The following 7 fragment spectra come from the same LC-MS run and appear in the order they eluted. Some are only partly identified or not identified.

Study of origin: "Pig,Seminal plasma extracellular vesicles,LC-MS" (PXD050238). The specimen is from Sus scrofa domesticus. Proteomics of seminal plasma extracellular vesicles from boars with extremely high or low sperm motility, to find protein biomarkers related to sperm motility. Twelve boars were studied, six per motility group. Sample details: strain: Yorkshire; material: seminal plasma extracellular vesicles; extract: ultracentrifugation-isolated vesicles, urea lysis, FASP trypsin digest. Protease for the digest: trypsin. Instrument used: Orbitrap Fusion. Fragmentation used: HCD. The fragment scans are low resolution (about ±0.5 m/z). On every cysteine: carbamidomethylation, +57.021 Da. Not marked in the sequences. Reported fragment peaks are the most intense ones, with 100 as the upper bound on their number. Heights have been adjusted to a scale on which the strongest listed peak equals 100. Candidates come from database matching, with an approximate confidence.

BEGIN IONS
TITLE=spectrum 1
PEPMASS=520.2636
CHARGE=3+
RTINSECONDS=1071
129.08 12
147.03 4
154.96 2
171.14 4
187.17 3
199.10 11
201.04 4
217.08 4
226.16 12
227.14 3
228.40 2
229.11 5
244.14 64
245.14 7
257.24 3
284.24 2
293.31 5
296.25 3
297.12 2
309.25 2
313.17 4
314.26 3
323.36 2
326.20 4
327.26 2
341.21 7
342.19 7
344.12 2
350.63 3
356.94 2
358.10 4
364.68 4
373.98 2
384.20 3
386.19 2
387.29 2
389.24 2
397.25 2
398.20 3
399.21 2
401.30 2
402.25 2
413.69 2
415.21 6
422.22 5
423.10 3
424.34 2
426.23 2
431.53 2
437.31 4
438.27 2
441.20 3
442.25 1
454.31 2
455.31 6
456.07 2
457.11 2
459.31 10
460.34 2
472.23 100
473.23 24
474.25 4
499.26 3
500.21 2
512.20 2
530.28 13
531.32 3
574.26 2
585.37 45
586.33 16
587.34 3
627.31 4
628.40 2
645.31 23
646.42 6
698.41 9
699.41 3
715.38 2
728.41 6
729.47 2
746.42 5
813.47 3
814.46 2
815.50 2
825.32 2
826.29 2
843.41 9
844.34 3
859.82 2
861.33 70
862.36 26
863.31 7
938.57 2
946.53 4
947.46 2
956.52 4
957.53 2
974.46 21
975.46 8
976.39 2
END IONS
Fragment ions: 129.08 -> y1-H2O or b3++ | 147.03 -> y1 | 226.16 -> y2-H2O | 244.14 -> y2 | 257.24 -> b3 | 326.20 -> b4-H2O | 341.21 -> y3-NH3 | 344.12 -> b4 | 415.21 -> y4 | 441.20 -> b5-H2O | 459.31 -> b5 | 460.34 -> b5 iso1 | 472.23 -> y5 | 473.23 -> y5 iso1 | 530.28 -> b6 | 531.32 -> b6 iso1 | 585.37 -> y6 | 586.33 -> y6 iso1 | 627.31 -> b7-H2O | 628.40 -> b7-H2O iso1 | 645.31 -> b7 | 646.42 -> b7 iso1 | 698.41 -> y7 | 699.41 -> y7 iso1 | 746.42 -> b8 | 813.47 -> y8 | 814.46 -> y8 iso1 | 843.41 -> b9-H2O | 861.33 -> b9 | 862.36 -> b9 iso1 | 974.46 -> b10 | 975.46 -> b10 iso1
Best hit: KGASDAN[Deamidated]TDLIGGNPK [0.99]

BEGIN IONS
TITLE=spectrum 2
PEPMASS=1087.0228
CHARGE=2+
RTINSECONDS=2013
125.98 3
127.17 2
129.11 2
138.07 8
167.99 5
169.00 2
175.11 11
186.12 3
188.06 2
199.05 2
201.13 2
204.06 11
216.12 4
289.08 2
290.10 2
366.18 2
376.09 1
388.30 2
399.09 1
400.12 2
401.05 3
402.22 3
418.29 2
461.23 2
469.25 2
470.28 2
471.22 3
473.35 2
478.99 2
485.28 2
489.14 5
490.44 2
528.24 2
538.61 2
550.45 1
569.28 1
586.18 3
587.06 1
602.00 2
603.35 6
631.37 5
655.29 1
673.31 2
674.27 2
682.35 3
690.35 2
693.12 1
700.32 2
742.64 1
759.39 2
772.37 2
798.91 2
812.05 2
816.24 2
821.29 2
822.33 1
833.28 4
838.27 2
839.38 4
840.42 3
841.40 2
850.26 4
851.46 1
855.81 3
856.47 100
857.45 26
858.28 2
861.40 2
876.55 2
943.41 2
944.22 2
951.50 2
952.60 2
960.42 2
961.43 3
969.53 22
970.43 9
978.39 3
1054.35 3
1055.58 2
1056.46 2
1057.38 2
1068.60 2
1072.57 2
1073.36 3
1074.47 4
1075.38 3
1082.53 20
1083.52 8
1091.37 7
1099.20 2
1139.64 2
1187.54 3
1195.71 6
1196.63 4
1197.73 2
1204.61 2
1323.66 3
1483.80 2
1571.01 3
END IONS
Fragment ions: 175.11 -> y1 | 199.05 -> b2-NH3 | 216.12 -> b2 | 388.30 -> y3 | 400.12 -> b4-H2O | 401.05 -> b4-NH3 | 471.22 -> b5-H2O | 489.14 -> b5 | 586.18 -> b6-NH3 | 587.06 -> b6-NH3 iso1 | 603.35 -> b6 | 631.37 -> y5 | 690.35 -> b7 | 833.28 -> b8-NH3 | 839.38 -> y7-NH3 | 840.42 -> y7-NH3 iso1 | 850.26 -> b8 | 851.46 -> b8 iso1 | 856.47 -> y7 | 857.45 -> y7 iso1 | 951.50 -> y8-H2O | 960.42 -> b9-H2O | 961.43 -> b9-NH3 | 969.53 -> y8 | 970.43 -> y8 iso1 | 978.39 -> b9 | 1073.36 -> b10-H2O | 1074.47 -> b10-NH3 | 1075.38 -> b10-NH3 iso1 | 1082.53 -> y9 | 1083.52 -> y9 iso1 | 1091.37 -> b10 | 1187.54 -> b11-NH3 | 1195.71 -> y10 | 1196.63 -> y10 iso1 | 1204.61 -> b11 | 1323.66 -> y11
Best hit: NTSDANSCQIIIPQN[Deamidated]QVNR [0.60]; NTSDANSCQIIIPQNQ[Deamidated]VNR [0.20]; NTSDANSCQIIIPQNQVN[Deamidated]R [0.15]

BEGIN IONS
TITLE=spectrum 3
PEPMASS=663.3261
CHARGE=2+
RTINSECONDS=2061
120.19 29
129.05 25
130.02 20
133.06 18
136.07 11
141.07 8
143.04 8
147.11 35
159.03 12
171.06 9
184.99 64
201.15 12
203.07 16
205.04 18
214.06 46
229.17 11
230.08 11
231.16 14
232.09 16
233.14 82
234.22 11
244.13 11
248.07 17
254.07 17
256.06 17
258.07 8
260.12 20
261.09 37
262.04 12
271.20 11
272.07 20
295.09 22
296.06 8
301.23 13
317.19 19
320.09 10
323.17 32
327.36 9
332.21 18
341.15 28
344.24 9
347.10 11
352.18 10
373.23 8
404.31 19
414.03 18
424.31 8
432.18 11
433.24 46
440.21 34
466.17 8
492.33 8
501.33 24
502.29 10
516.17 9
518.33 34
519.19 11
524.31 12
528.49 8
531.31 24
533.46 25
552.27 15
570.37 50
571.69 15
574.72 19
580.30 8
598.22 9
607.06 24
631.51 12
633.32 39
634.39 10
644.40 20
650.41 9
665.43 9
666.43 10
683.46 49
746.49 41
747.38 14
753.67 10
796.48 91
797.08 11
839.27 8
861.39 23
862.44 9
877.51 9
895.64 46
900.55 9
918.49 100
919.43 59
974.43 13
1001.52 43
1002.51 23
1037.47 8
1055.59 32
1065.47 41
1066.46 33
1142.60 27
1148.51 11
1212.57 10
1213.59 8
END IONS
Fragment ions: 120.19 -> Imm-F | 147.11 -> y1 | 233.14 -> a2 | 260.12 -> y2 | 261.09 -> b2 | 317.19 -> y3 | 404.31 -> y4 | 518.33 -> y5 | 519.19 -> y5 iso1 | 533.46 -> y10++ | 552.27 -> a5 | 580.30 -> b5 | 633.32 -> y6 | 634.39 -> y6 iso1 | 746.49 -> y7 | 747.38 -> y7 iso1 | 861.39 -> y8 | 862.44 -> y8 iso1 | 918.49 -> y9 | 919.43 -> y9 iso1 | 1065.47 -> y10 | 1212.57 -> y11 | 1213.59 -> y11 iso1
Best hit: IFM[Oxidation]GN[Deamidated]LDNSGLK [0.95]

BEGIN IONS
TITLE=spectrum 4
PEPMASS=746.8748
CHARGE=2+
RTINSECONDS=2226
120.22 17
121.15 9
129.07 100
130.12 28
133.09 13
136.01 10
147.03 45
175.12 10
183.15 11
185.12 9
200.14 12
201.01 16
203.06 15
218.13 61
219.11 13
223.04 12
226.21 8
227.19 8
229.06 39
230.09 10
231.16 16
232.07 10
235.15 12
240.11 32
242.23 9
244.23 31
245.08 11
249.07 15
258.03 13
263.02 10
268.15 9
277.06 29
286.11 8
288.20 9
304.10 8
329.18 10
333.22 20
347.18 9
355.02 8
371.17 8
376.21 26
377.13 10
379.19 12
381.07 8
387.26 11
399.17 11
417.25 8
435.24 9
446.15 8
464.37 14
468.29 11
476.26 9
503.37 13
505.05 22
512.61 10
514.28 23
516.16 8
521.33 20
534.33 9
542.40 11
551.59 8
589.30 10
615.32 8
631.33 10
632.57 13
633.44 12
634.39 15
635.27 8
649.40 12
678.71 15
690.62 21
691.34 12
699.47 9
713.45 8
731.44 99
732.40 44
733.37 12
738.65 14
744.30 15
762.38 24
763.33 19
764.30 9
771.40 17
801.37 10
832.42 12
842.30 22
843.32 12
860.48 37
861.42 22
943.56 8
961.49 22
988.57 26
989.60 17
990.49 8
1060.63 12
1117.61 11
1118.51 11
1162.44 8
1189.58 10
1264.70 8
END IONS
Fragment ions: 120.22 -> Imm-F | 129.07 -> y1-H2O | 147.03 -> y1 | 200.14 -> y2-H2O | 218.13 -> y2 | 229.06 -> b2 | 333.22 -> y3 | 376.21 -> b3 | 464.37 -> y4 | 521.33 -> y5 | 615.32 -> b5-H2O | 634.39 -> y6 | 635.27 -> y6 iso1 | 731.44 -> y7 | 732.40 -> y7 iso1 | 744.30 -> b6-H2O | 762.38 -> b6 | 860.48 -> y8 | 861.42 -> y8 iso1 | 988.57 -> y9 | 989.60 -> y9 iso1 | 1117.61 -> y10 | 1264.70 -> y11
Best hit: IDFEKEPLGMN[Deamidated]AK [0.99]

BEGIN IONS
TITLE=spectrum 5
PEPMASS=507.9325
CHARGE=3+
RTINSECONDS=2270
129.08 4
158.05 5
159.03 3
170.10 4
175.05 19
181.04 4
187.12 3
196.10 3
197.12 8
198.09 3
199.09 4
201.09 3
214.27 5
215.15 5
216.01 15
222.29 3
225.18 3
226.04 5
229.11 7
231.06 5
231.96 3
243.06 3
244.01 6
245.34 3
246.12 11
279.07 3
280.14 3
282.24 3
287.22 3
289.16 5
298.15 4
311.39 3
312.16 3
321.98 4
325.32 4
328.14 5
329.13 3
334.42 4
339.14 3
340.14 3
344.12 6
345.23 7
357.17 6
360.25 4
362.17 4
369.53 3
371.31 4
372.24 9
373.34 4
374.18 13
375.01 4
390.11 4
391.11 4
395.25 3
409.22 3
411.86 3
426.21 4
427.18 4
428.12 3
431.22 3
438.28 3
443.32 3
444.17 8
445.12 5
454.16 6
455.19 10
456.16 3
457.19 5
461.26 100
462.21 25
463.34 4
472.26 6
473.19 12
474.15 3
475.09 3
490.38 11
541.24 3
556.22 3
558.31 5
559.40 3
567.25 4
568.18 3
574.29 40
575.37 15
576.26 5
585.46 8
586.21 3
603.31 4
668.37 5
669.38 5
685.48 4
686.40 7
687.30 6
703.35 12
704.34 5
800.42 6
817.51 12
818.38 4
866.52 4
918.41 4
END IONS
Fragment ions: 175.05 -> y1 | 246.12 -> y2 | 374.18 -> y3 | 375.01 -> y3 iso1 | 461.26 -> y4 | 462.21 -> y4 iso1 | 473.19 -> b4-NH3 | 474.15 -> b4-NH3 iso1 | 490.38 -> b4 | 574.29 -> y5 | 575.37 -> y5 iso1 | 603.31 -> b5 | 703.35 -> y6 | 817.51 -> y7 | 918.41 -> y8
Best hit: QLM[Oxidation]TLTNELSQAR with an M+1 precursor [0.99]

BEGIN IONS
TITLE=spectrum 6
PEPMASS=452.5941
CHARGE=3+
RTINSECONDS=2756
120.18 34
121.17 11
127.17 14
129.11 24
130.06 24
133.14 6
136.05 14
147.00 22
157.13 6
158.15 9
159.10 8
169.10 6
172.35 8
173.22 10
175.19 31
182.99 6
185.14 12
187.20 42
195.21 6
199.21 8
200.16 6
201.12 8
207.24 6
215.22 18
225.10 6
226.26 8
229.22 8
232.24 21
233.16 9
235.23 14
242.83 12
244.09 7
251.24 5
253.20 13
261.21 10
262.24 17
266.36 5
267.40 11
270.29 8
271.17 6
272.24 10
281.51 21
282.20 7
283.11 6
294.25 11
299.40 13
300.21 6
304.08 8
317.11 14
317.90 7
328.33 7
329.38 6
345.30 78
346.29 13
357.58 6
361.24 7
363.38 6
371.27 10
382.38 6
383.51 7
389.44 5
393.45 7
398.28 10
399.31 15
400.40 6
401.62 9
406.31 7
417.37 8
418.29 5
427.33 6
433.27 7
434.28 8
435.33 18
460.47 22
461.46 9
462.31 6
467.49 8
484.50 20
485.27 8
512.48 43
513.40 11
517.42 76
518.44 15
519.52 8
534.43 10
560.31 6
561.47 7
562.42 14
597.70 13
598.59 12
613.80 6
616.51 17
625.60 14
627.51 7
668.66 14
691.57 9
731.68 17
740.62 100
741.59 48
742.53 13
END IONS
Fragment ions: 175.19 -> y1 | 232.24 -> y2 | 270.29 -> b2 | 345.30 -> y3 | 382.38 -> b3-NH3 | 399.31 -> b3 | 460.47 -> y4 | 461.46 -> y4 iso1 | 512.48 -> b4 | 513.40 -> b4 iso1 | 517.42 -> y5 | 518.44 -> y5 iso1 | 616.51 -> y6 | 625.60 -> b5 | 740.62 -> b6 | 741.59 -> b6 iso1
Best hit: LRELLDVGN[Deamidated]IGR [0.98]

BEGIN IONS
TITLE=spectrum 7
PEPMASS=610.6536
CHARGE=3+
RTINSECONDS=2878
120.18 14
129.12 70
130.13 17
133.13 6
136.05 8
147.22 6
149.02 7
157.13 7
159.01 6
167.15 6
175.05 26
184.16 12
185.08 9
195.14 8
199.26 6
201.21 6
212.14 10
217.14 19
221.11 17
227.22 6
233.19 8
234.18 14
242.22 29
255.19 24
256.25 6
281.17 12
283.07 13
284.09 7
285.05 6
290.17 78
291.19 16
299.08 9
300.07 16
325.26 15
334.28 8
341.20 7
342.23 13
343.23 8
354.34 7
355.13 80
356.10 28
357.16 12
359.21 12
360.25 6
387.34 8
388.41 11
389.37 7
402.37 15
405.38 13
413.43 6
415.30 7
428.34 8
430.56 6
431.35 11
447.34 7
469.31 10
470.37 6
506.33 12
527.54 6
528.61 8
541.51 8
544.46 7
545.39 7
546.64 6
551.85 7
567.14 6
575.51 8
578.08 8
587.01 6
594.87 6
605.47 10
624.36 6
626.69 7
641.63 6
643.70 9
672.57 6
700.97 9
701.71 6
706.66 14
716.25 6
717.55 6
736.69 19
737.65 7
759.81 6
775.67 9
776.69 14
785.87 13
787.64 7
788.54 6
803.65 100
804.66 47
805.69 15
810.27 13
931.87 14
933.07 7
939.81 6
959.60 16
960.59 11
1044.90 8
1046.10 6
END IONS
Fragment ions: 120.18 -> Imm-F | 212.14 -> b2 | 290.17 -> y2 | 359.21 -> b3 | 387.34 -> y3-H2O | 388.41 -> y3-NH3 | 402.37 -> y7++ or a4 | 405.38 -> y3 | 413.43 -> b4-NH3 | 430.56 -> b4 | 506.33 -> y4 | 587.01 -> y10++ | 605.47 -> y5 | 643.70 -> y11++ | 700.97 -> y12++ | 706.66 -> y6 | 736.69 -> y13++ | 803.65 -> y7 | 804.66 -> y7 iso1 | 810.27 -> y14++ | 931.87 -> y8 | 933.07 -> y8 iso1 | 1044.90 -> y9 | 1046.10 -> y9 iso1
Best hit: NPFAN[Deamidated]IQLKPTVTN[Deamidated]DR [0.85]; NPFANIQ[Deamidated]LKPTVTN[Deamidated]DR [0.10]